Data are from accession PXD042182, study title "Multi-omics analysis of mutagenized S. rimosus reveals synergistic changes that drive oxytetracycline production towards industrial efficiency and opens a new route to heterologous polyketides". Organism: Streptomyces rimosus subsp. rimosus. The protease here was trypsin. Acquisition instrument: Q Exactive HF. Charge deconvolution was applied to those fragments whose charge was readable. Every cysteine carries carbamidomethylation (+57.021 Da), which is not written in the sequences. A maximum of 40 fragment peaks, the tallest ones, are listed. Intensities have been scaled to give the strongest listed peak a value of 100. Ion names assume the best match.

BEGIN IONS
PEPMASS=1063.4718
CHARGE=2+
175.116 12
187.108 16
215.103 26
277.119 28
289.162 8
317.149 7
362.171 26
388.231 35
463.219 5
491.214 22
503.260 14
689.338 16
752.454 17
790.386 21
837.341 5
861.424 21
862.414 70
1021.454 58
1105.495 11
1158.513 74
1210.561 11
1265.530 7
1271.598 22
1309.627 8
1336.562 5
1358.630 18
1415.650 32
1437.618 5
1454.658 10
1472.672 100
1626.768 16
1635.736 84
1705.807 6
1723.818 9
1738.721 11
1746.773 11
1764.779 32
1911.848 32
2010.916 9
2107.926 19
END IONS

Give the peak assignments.
175.116 [y1+] | 289.162 [y2+] | 388.231 [y3+] | 503.260 [y4+] | 689.338 [y5+] | 790.386 [y6+] | 861.424 [y7+] | 1021.454 [y8+] | 1158.513 [y9+] | 1271.598 [y10+] | 1358.630 [y11+] | 1415.650 [y12+] | 1472.672 [y13+] | 1635.736 [y14+] | 1764.779 [y15+] | 1911.848 [y16+] | 2010.916 [y17+] | 215.103 [b2+] | 362.171 [b3+] | 491.214 [b4+] | 1105.495 [b10+] | 1265.530 [b11+] | 1336.562 [b12+] | 1437.618 [b13+] | 1738.721 [b15+] | 1454.658 [y13-H2O+] | 1746.773 [y15-H2O+] | 837.341 [b8-H2O+] | 187.108 [a2+] | 463.219 [a4+] | 277.119 [int. FE]

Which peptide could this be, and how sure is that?
DVFEYGGSLHCATWDVNR
Est. probability: 0.99
Alternatives: nothing close

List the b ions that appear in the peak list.
b2, b3, b4, b10, b11, b12, b13 and b15.

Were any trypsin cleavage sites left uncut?
No, none.

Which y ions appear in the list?
y1, y2, y3, y4, y5, y6, y7, y8, y9, y10, y11, y12, y13, y14, y15, y16 and y17.